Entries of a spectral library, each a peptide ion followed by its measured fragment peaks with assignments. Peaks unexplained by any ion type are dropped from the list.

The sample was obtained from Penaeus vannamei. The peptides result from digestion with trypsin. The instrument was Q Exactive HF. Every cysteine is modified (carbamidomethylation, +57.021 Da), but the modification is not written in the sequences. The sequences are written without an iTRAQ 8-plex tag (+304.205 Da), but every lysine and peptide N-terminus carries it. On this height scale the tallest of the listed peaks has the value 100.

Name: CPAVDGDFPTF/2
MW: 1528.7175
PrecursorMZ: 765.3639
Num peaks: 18
166.086 9 y1
249.124 7 y2-H2O
267.133 35 y2
288.082 6 int DGD
346.176 17 y3-H2O
364.186 60 y3
383.192 9 int PAVD
437.241 15 a1
465.237 100 b1
511.253 5 y4
555.239 17 int PAVDGD
633.328 23 b3
704.399 6 a4
732.395 19 b4
847.420 16 b5
1019.469 54 b7
1138.535 9 a8
1166.538 18 b8
Posterior probability: 99%

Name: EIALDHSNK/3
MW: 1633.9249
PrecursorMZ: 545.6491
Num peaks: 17
110.072 100 imm. H
225.099 13 int HS
253.093 7 int DH
305.210 17 whole tag
395.228 15 y4²⁺
434.255 37 b1
451.316 30 y1
492.276 15 b6²⁺
526.788 4 b7-H2O²⁺
535.796 6 b7²⁺
539.645 15 parent-H2O³⁺
565.361 17 y2
618.376 29 b3
652.392 28 y3
731.460 8 b4
789.454 5 y4
846.487 37 b5
Posterior probability: 99%